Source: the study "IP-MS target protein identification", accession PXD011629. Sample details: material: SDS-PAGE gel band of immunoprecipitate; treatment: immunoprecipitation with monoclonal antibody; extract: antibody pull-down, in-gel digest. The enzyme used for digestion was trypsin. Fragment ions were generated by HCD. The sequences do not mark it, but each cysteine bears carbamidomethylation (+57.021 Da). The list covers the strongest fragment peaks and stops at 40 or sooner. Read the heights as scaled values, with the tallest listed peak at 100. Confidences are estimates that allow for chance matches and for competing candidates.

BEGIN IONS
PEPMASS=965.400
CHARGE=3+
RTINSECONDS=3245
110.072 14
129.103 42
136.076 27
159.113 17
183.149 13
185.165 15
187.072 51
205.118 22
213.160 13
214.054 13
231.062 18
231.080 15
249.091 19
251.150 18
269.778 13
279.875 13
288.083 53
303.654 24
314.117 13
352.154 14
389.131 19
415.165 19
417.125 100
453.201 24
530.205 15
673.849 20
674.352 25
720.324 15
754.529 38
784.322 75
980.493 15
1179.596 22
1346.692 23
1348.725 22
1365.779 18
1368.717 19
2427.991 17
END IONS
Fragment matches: 110.07 = imm H | 136.08 = imm Y | 205.12 = y2 | 231.06 = b2 | 288.08 = b3 | 352.15 = y3 | 389.13 = a4 | 417.13 = b4 | 453.20 = y4 | 530.21 = b5 | 720.32 = y7-CH4SO | 784.32 = y7
Proposed sequence: DDGELGGNFLHSFQNDNYSPSM[+15.9949]TM[+15.9949]SV
Probability: 0.90
Modified residues: oxidation on M22 and oxidation on M24
Explained intensity: 43%
Protein match: Single-stranded DNA-binding protein 3 (SSBP3, Q9BWW4)
Residues: 363-388
Species: Homo sapiens
Observed mass: 2893.178 Da
Residues the ladder does not order: G6-S19, P20-M22, S25-V26